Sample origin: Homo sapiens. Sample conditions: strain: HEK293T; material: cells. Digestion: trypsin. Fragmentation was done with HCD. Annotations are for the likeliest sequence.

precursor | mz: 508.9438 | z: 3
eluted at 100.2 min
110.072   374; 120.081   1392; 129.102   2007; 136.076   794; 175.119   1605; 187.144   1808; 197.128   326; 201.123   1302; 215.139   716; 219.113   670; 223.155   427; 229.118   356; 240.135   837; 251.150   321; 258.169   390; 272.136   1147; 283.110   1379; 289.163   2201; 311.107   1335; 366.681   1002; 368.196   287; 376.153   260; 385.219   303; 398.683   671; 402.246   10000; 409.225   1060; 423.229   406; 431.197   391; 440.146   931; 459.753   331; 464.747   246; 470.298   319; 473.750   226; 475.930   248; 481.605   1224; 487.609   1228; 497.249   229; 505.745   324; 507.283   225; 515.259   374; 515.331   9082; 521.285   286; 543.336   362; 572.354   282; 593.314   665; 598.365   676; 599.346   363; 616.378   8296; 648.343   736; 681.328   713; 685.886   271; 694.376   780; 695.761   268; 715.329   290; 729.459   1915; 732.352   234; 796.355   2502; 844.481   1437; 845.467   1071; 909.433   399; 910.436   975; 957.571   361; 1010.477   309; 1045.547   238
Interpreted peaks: [(136.076, "imm Y"), (175.119, "y1"), (187.144, "int(LT-28)"), (197.128, "int(LT-18)"), (201.123, "int(ID-28)"), (215.139, "int(LT)"), (229.118, "int(ID)"), (258.169, "y4^2"), (272.136, "y2-17"), (283.110, "a2"), (289.163, "y2"), (311.107, "b2"), (376.153, "b3-64"), (385.219, "y3-17"), (398.683, "b6^2"), (402.246, "y3"), (440.146, "b3"), (470.298, "int(KIDL)"), (487.609, "prec-64^3"), (505.745, "b8^2"), (515.331, "y4"), (543.336, "y9^2"), (598.365, "y5-18"), (599.346, "y5-17"), (616.378, "y5"), (681.328, "b5"), (729.459, "y6"), (732.352, "b6-64"), (796.355, "b6"), (844.481, "y7"), (909.433, "b7"), (957.571, "y8"), (1010.477, "b8")]
Match: M[Oxidation]YEKIDLTLLNR, 99%
Molecular formula: C67H113N17O21S
Monoisotopic mass: 1523.8018 Da
Precursor mass error: +5.1 ppm
Share of listed intensity explained: 75%
Source protein: Pre-mRNA-processing-splicing factor 8 (PRPF8, Q6P2Q9)
Location: 984-995
Neutral mass: 1523.810 Da